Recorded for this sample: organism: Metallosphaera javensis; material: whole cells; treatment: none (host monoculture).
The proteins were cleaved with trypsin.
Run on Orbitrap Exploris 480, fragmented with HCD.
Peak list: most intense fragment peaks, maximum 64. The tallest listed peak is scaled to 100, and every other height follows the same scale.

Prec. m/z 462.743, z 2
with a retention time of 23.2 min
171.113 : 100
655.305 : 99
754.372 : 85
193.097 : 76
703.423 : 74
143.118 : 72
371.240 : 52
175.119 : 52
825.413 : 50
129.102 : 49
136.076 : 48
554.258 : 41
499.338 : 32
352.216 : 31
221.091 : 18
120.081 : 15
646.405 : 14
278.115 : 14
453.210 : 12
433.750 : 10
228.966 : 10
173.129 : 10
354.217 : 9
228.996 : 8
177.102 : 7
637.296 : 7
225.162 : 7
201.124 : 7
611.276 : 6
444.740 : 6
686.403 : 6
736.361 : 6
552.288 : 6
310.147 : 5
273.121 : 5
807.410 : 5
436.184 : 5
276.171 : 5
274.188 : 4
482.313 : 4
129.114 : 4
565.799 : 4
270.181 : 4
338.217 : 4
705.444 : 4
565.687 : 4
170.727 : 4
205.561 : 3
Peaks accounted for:
- 175.119: y1 +R
- 453.210: y3 +YD
- 554.258: y4 +T
- 655.305: y5 +T
- 754.372: y6 +V
- 825.413: y7 +A
- 171.113: b2 +VA
- 270.181: b3 +V
- 273.121: y2-NH3
- 436.184: y3-NH3
- 637.296: y5-H2O
- 736.361: y6-H2O
- 143.118: a2
- 173.129: VT-CO internal
- 201.124: VT internal
- 129.114: R immonium
- 136.076: Y immonium
Best hit: VAVTTYDR
Certainty: 0.99
Modifications: none
Elemental formula: C40H65N11O14
Share of listed intensity explained: 55%
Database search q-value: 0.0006
Observed mass: 923.471 Da
Residues whose order the peaks leave open: Y6-D7